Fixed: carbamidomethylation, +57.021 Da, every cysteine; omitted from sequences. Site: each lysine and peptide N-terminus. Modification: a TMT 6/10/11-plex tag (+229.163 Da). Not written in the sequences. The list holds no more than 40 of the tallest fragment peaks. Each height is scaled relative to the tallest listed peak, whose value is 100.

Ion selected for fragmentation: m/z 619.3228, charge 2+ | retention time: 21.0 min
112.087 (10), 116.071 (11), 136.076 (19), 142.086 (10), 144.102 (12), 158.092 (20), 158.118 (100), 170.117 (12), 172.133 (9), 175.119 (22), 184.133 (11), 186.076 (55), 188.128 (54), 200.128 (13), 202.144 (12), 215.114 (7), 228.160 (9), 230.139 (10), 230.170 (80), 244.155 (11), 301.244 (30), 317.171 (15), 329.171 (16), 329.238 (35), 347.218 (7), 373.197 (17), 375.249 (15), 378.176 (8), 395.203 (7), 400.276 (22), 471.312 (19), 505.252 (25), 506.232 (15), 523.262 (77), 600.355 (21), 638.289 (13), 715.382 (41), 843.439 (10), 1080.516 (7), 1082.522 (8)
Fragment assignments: 112.087 is imm. R-NH3 | 136.076 is imm. Y | 158.092 is y1-NH3 | 175.119 is y1 | 215.114 is y2-NH3 | 230.170 is tag ion | 301.244 is a1 | 329.238 is b1 | 378.176 is y3-NH3 | 395.203 is y3 | 400.276 is b2 | 471.312 is b3 | 505.252 is y4-H2O | 506.232 is y4-NH3 | 523.262 is y4 | 600.355 is b4 | 638.289 is y5 | 715.382 is b5 | 843.439 is b6
Assignment: VAAEN[Deamidated]QYGR (very high, 99%)
Mods: deamidation on N5
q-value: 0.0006
Observed mass: 1236.631 Da
Order not fixed by the main ion series: Y7-G8

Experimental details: Species of origin: Mus musculus. Experimental condition: strain: C57BL/6 background; material: tibialis anterior muscle; health: mixed: healthy and Duchenne muscular dystrophy models; time: 80 weeks of age; multiplexed genotypes: wild type, mdx, mdx52 (3 mice each); fraction: IEF fraction 26. Digestion was done with trypsin. Fragmentation was carried out by HCD, with Q Exactive as the instrument.